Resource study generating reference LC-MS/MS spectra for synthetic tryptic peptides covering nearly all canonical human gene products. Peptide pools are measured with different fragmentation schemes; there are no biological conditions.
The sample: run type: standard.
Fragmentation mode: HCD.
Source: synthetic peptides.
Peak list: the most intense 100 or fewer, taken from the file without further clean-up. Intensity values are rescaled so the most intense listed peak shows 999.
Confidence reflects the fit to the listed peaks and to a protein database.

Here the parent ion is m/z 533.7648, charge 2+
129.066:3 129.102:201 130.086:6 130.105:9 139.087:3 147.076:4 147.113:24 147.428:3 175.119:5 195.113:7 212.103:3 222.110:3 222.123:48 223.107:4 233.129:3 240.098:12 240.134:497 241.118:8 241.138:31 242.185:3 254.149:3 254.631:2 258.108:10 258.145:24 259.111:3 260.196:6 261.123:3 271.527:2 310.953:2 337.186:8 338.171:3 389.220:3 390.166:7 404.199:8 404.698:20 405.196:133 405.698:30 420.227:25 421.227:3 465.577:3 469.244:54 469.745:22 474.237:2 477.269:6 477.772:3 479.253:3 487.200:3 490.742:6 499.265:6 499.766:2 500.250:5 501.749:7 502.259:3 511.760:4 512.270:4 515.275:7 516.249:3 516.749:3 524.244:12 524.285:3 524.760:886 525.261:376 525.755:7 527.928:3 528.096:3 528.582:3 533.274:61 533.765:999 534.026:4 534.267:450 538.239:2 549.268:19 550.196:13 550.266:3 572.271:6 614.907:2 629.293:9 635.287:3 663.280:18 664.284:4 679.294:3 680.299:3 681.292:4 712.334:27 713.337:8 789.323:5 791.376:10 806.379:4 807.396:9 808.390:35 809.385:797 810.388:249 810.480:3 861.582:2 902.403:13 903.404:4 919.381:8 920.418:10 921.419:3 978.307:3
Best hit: EKPYEC[+57.0215]IK - near certain
Calculated monoisotopic mass: 1065.5165 Da | Error: -1.3 ppm | Bond coverage: 7 of 7 | Observed mass: 1065.515 Da | Order not shown by the fragments: none
Annotated peaks:
  533.765 prec++
  524.760 prec-H2O++
  809.385 y(6)
  240.134 b(2)-H2O
  534.267 prec++ 13C
  525.261 prec-H2O++ 13C
  810.388 y(6) 13C
  129.102 y(1)-H2O
  405.196 y(6)++
  469.244 y(7)++
  241.138 b(2)-H2O 13C
  405.698 y(6)++ 13C
  712.334 y(5)
  420.227 y(3)
  258.145 b(2)
  147.113 y(1)
  469.745 y(7)++ 13C
  549.268 y(4)
  663.280 internal PYEC[+57.0215]I
  902.403 b(7)-H2O
  550.196 internal PYEC[+57.0215]
  791.376 y(6)-H2O
  920.418 b(7)
  130.105 y(1)-H2O 13C
  629.293 b(5)-H2O
  713.337 y(5) 13C
  241.118 b(2)-NH3
  337.186 b(3)-H2O
  390.166 internal PYE
  130.086 y(1)-NH3
  260.196 y(2)
  500.250 b(4)-H2O
  789.323 b(6)-H2O
  903.404 b(7)-H2O 13C
  664.284 internal PYEC[+57.0215]I 13C
  242.185 y(2)-H2O
  233.129 internal PY-CO
  921.419 b(7) 13C
  421.227 y(3) 13C
  389.220 internal KPY
  338.171 b(3)-NH3
  550.266 y(4) 13C
  261.123 internal PY